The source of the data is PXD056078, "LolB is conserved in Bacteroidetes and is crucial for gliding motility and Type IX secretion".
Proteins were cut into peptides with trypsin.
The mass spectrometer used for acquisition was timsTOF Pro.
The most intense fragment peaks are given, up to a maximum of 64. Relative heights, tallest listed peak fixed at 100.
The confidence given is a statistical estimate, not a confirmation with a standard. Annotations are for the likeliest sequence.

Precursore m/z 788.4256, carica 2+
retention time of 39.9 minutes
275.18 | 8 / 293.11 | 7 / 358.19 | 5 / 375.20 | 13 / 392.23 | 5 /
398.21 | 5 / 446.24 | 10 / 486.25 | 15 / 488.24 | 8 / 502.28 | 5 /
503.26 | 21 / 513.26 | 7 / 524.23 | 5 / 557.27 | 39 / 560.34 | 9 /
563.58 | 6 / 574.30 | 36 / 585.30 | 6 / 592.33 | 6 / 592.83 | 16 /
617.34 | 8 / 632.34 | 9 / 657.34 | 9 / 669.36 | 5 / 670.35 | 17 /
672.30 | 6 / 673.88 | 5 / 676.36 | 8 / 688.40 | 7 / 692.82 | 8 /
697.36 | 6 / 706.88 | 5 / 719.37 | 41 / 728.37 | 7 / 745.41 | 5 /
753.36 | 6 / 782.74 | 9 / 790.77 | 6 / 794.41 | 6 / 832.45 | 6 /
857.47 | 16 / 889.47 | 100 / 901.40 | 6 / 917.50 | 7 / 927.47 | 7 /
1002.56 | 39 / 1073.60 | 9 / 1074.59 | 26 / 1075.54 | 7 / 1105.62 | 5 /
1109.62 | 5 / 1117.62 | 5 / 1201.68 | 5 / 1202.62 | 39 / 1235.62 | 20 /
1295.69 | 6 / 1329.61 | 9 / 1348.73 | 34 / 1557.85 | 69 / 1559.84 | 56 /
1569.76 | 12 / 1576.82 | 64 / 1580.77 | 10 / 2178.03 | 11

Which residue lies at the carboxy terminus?
Residue: arginine (R).

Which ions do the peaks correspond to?
mz,ion
719.37,y6
832.45,y7
889.47,y8
1002.56,y9
1073.60,y10
1201.68,y11
1348.73,y12
375.20,b3
503.26,b4
574.30,b5
592.33,y11-H2O 2+
592.83,y11-NH3 2+
557.27,b5-NH3
670.35,b6-NH3
446.24,int. VFQA

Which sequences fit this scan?
QVFQALGITENTVR
Confidence: high

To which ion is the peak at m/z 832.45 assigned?
m/z 832.45: y7, the last 7 residues (ITENTVR), charge 1+.

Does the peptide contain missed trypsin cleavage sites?
The peptide contains none.